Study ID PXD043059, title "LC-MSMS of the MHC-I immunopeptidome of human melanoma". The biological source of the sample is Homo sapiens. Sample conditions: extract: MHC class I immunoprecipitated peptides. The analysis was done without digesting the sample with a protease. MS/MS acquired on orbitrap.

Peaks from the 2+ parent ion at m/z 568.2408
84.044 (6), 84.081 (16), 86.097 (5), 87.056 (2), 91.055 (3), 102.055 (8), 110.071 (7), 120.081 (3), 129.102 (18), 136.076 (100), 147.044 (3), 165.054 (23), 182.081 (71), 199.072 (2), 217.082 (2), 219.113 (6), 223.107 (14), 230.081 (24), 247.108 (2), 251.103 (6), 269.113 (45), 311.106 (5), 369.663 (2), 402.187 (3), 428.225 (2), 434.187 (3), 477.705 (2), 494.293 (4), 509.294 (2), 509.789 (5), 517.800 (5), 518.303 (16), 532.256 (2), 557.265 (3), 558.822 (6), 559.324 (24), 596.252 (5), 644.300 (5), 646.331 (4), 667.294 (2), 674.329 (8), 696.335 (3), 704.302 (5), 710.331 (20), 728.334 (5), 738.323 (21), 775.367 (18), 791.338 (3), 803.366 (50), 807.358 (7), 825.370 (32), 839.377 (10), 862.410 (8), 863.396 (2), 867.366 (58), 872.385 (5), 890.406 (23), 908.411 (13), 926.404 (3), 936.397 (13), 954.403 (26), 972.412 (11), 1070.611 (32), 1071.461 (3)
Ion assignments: y1 at 182.081; y2 at 269.113; y6 at 696.335; y7 at 825.370; y8 at 972.412; b2 at 311.106; b4 at 596.252; b5 at 667.294; b6 at 738.323; b6^2 at 369.663; b7 at 867.366; b7^2 at 434.187; b8 at 954.403; b8^2 at 477.705; y2-H2O at 251.103; y7-H2O at 807.358; y8-CH4SO at 908.411; b2-CH4SO at 247.108; b6-CH4SO at 674.329; b7-CH4SO at 803.366; b8-CH4SO at 890.406; b8-H2O at 936.397; a6 at 710.331; a7 at 839.377; a8 at 926.404; internal ES-H2O at 199.072; internal ES at 217.082; internal ERAA at 428.225; imm E-H2O at 84.044; imm E at 102.055; imm Y at 136.076
Match: YM[Oxidation]ERAAESY
Estimated confidence: 0.99
Share of listed intensity explained: 66%
Bonds covered: 8 of 8
Protein's organism: Homo sapiens
Residues the ladder does not order: none